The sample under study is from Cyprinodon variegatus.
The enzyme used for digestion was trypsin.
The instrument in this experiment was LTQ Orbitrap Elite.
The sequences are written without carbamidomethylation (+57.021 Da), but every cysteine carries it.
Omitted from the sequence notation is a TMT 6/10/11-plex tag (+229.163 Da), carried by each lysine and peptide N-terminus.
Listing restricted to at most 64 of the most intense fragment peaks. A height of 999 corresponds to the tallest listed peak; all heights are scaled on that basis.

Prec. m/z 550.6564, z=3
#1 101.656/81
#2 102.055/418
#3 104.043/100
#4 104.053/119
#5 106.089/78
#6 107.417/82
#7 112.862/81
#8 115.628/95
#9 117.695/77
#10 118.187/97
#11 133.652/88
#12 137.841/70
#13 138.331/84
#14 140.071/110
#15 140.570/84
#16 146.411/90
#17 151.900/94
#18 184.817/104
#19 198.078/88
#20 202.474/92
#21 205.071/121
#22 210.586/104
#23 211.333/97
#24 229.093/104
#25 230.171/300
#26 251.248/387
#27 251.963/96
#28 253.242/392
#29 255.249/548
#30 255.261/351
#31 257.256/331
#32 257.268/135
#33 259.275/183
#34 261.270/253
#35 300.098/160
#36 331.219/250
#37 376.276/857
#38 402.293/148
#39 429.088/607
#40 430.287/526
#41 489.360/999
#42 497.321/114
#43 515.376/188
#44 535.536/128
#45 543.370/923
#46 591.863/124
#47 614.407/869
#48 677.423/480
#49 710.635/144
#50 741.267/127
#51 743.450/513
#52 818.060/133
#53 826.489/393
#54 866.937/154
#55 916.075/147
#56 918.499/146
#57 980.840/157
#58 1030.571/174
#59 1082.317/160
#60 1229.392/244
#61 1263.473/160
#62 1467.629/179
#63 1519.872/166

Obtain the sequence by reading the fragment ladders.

Neutral precursor mass: 1648.947 Da, from m/z 550.6564 at charge 3+.

y series read C-terminus first; origin at water plus a proton (19.018):
y1 376.276: +357.258 = K(+229.16)
y2 489.360: +113.084 = L/I
y4 677.423: +188.063 = a gap consistent with G + M, or S + T
MH+ minus the last y ion: 972.53 = a stretch that the mass alone does not identify

Reading from the N-terminal end, the b series starts at a proton (1.007):
b1 331.219: +330.212 = T with the terminal +229.16
b2 430.287: +99.068 = V
b3 543.370: +113.083 = L/I
b4 614.407: +71.037 = A
b5 743.450: +129.043 = E
b ion 1030.571: +287.121 = a gap consistent with T + W
MH+ less water exceeds the last b ion by 601.37, corresponding to a stretch that the mass alone does not identify

Between the cleavages of b 743.450 and y 677.423, by the precursor mass: 230.09 = a gap consistent with E + T, or M + V
Between the cleavages of b 1030.571 and y 677.423, by the precursor mass: 57.03 = G
Between the cleavages of b 1030.571 and y 489.360, by the precursor mass: 131.03 = M

Sequence with mass gaps: TVLAE<230.09>GMLK. Read L as L or I.

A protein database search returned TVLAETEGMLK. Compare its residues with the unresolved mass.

TE weighs 230.090, for the gap of 230.09.
Its calculated mass is 1648.948 Da, and the precursor gives 1648.947.

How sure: almost certain
Ions assigned:
- y1, 376.276
- y2, 489.360
- y4, 677.423
- b1, 331.219
- b2, 430.287
- b3, 543.370
- b4, 614.407
- b5, 743.450
- b8, 1030.571
- b6-18, 826.489
- a2, 402.293
- a3, 515.376
- immonium E, 102.055
- immonium M, 104.053
- whole tag, 230.171